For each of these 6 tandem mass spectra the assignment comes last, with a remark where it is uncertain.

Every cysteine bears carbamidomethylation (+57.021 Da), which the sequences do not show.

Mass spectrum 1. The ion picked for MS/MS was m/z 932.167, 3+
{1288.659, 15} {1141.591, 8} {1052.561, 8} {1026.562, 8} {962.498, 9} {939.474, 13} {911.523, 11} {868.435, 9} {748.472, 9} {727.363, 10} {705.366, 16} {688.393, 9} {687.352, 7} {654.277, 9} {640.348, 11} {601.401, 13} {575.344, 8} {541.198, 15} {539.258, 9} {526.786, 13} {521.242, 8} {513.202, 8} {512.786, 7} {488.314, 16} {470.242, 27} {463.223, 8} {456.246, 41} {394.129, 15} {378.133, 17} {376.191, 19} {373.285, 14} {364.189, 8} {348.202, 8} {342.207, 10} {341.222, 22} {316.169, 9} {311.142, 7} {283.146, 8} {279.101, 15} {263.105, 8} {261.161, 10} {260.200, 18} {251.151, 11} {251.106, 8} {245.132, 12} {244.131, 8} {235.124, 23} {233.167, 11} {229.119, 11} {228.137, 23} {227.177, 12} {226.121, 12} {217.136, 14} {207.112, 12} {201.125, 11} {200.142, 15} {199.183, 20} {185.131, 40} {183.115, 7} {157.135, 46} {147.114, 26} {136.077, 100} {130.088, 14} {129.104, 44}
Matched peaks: 129.104 [y1-H2O], 130.088 [y1-NH3], 136.077 [Imm-Y], 147.114 [y1], 157.135 [a2], 185.131 [b2], 199.183 [int(LI-CO)], 200.142 [int(IN-CO)], 201.125 [int(LD-CO)], 227.177 [int(LI)], 228.137 [int(IN)], 229.119 [int(LD)], 233.167 [int(LF-CO)], 235.124 [int(PH)], 244.131 [int(DK)], 251.106 [int(YD-CO)], 251.151 [int(HL)], 260.200 [y2], 261.161 [int(LF)], 263.105 [int(FD)], 279.101 [int(YD)], 283.146 [int(YF-CO)], 311.142 [int(YF)], 341.222 [int(LIN)], 342.207 [int(LDL)], 348.202 [int(PHL)], 373.285 [y3], 376.191 [int(LFD)], 378.133 [int(FDD)], 394.129 [int(DDY)], 463.223 [b4], 470.242 [b8(2+)], 488.314 [y4], 521.242 [int(YDKN)], 526.786 [b9(2+)], 539.258 [int(DYFL)], 541.198 [int(FDDY)], 575.344 [int(PHLIN)], 601.401 [y5], 640.348 [b11(2+)], 687.352 [b6-H2O], 705.366 [b6], 748.472 [y6], 911.523 [y7], 939.474 [b8], 1026.562 [y8], 1052.561 [b9], 1141.591 [y9], 1288.659 [y10]
Peptide: LAYDKNPHLINLLFDDYFLDLLK via the M+1 peak
Est. probability: 0.75
Lower-ranked matches: LAYDKNPHLIN(+0.98)LLFDDYFLDLLK (prob. 0.15)
Observed mass: 2793.479 Da (M+1 peak)

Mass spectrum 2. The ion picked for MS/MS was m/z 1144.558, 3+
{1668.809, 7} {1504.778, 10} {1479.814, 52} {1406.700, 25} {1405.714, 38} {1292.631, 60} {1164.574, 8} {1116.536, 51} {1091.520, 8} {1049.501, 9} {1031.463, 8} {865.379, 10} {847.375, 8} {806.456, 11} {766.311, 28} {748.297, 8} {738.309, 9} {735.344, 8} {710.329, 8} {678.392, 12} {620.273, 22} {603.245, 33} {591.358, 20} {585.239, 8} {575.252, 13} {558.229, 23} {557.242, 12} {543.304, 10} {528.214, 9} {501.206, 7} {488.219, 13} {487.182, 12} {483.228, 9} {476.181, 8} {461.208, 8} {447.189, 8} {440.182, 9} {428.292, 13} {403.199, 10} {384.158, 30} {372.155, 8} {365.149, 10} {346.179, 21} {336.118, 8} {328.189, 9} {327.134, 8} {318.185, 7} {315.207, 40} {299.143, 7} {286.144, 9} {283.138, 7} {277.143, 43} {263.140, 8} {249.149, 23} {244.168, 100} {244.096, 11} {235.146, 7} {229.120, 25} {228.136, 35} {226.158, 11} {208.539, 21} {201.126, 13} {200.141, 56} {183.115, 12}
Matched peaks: none made
Peptide: unassigned
Observed mass: 3430.652 Da

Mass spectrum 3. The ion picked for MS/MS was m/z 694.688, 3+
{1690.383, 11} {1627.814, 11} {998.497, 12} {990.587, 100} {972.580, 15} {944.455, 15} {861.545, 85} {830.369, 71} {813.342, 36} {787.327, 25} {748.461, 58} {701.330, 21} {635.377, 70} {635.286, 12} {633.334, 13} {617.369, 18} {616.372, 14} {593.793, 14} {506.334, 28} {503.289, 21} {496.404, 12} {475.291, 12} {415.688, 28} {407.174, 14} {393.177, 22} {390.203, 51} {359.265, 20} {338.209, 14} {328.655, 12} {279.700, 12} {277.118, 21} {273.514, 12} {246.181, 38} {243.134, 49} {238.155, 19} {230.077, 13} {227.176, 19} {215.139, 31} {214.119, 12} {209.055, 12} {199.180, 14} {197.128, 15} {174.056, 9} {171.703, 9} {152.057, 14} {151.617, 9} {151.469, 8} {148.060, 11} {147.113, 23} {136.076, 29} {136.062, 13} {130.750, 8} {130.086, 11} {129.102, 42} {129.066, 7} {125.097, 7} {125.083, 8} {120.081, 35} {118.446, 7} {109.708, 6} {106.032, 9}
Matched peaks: none made
Peptide: unidentified
Observed mass: 2081.042 Da

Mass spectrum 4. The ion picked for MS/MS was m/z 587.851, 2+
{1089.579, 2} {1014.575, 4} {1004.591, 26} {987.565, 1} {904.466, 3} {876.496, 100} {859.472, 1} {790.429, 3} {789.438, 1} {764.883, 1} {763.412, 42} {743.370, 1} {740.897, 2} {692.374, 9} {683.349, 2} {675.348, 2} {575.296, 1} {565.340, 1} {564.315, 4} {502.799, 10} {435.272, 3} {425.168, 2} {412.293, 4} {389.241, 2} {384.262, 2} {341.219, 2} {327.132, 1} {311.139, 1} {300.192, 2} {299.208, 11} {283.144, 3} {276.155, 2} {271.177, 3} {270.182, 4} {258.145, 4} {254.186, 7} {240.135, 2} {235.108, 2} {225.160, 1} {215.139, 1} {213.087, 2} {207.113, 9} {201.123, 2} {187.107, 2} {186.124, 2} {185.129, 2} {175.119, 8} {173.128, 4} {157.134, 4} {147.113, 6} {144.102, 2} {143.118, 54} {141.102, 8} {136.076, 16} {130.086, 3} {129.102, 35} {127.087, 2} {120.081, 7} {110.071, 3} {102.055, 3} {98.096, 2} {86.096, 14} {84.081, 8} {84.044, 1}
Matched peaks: 84.044 [Imm-Q-NH3], 84.081 [Imm-K-NH3], 86.096 [Imm-L/I], 120.081 [Imm-F], 129.102 [y1-H2O], 130.086 [y1-NH3], 143.118 [a1], 147.113 [y1], 271.177 [b4-H2O(2+)], 299.208 [b2], 412.293 [b3], 502.799 [y8(2+)], 763.412 [y6], 859.472 [y7-NH3], 876.496 [y7], 987.565 [y8-NH3], 1004.591 [y8]
Peptide: (+42.01)-KKLFNQLNK
Est. probability: 0.95
Lower-ranked matches: none in contention
Calculated monoisotopic mass: 1173.6870 Da | Matched intensity: 69% | Observed mass: 1173.687 Da

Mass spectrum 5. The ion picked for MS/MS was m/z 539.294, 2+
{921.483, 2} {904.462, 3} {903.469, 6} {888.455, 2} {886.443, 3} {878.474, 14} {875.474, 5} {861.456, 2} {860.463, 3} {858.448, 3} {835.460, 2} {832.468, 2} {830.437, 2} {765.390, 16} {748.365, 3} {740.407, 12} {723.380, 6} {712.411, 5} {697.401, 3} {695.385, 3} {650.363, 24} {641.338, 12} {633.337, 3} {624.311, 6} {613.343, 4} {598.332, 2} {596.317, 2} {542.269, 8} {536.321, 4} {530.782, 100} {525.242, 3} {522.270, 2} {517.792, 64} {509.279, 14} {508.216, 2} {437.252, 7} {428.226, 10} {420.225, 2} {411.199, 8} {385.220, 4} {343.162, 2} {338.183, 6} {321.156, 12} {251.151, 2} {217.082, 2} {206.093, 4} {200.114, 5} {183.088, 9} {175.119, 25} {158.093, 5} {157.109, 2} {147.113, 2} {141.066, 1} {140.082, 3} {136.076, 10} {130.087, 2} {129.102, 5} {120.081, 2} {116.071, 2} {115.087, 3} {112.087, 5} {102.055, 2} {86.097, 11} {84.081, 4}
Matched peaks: 86.097 [Imm-L/I], 112.087 [Imm-R-NH3], 136.076 [Imm-Y], 157.109 [y1-H2O], 158.093 [y1-NH3], 175.119 [y1], 321.156 [y2-NH3], 338.183 [y2], 343.162 [int(IDN)], 420.225 [y3-NH3], 437.252 [y3], 536.321 [y4], 633.337 [y5-NH3], 650.363 [y5], 748.365 [y6-NH3], 765.390 [y6], 860.463 [y7-H2O], 861.456 [y7-NH3], 878.474 [y7]
Peptide: (+42.01)-RIDNVVYR via the M+1 peak
Est. probability: 0.90
Lower-ranked matches: none in contention
Calculated monoisotopic mass: 1075.5774 Da | Matched intensity: 31% | Observed mass: 1076.573 Da (M+1 peak)

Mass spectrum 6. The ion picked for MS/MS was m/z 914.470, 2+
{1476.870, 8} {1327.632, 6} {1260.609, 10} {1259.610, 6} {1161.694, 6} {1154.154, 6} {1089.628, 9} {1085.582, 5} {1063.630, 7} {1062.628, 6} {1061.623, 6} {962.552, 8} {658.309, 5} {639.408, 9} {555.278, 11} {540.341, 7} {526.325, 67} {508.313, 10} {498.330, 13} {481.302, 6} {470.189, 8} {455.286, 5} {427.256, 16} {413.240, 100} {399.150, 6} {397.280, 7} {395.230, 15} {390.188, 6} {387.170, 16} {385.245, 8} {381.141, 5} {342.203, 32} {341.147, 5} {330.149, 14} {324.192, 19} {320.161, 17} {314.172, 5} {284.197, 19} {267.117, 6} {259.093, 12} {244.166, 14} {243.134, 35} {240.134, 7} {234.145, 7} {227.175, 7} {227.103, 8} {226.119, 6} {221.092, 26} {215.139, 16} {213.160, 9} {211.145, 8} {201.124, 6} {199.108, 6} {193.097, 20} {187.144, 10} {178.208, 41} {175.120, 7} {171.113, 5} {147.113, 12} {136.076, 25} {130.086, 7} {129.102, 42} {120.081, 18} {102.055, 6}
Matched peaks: none made
Peptide: no peptide assigned
Observed mass: 1826.925 Da

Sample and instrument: The biological source of the sample is Borreliella burgdorferi. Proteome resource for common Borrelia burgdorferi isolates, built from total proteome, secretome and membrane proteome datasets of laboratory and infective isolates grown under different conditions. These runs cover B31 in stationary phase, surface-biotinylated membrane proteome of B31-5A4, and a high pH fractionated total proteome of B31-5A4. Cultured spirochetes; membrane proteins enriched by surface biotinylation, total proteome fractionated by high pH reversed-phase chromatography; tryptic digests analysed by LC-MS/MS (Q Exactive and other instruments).